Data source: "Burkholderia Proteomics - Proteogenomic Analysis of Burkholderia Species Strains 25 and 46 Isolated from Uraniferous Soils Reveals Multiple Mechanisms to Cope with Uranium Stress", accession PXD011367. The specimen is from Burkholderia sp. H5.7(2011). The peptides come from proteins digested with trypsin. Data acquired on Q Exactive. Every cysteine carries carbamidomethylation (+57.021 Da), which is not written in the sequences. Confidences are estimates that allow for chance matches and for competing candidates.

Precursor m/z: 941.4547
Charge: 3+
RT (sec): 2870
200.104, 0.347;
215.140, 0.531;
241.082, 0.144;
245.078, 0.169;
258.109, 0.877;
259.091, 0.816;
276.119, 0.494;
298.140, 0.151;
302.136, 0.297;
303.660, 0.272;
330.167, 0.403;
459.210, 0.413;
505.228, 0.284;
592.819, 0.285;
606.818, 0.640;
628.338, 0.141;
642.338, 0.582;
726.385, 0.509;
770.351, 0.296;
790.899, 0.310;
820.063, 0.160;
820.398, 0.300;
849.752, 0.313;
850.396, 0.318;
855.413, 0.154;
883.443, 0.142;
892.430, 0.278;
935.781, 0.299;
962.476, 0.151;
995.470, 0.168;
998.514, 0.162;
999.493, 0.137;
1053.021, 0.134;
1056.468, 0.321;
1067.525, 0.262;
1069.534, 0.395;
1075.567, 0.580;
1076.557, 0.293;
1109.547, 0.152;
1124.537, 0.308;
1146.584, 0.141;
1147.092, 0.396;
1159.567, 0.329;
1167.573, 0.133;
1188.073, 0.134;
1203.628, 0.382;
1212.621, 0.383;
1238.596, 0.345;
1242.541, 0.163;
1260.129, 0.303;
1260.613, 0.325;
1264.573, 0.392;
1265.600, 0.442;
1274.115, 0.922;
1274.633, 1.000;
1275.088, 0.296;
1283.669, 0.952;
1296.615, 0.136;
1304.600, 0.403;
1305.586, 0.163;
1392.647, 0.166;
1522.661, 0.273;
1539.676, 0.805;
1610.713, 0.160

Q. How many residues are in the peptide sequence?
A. It contains 27 residues.

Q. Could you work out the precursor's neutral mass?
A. Multiplying (m/z − 1.00728) by 3 gives a neutral mass of 2821.342 Da.

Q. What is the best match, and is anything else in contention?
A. TLDEVEKFLHAPAEWSAAHGGATGAQE
Est. probability: 0.99
Also possible: n/a

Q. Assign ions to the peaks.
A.
276.119 → y2
505.228 → y5
1056.468 → y12
1242.541 → y13
1539.676 → y16
770.351 → y16++
1610.713 → y17
1304.600 → y25++
215.140 → b2
330.167 → b3
459.210 → b4
962.476 → b8
1075.567 → b9
1212.621 → b10
606.818 → b10++
1283.669 → b11
642.338 → b11++
726.385 → b13++
790.899 → b14++
998.514 → b18++
1159.567 → b22++
1238.596 → b24++
1274.115 → b25++
258.109 → y2-H2O
259.091 → y2-NH3
1522.661 → y16-NH3
995.470 → y20-H2O++
1124.537 → y22-NH3++
1265.600 → b25-NH3++
935.781 → p-NH3+++
200.104 → internal AQ
245.078 → internal DE
298.140 → internal PAE

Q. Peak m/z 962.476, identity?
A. The ion b8 gives the peak at m/z 962.476; it corresponds to the first 8 residues (TLDEVEKF), charge 1+.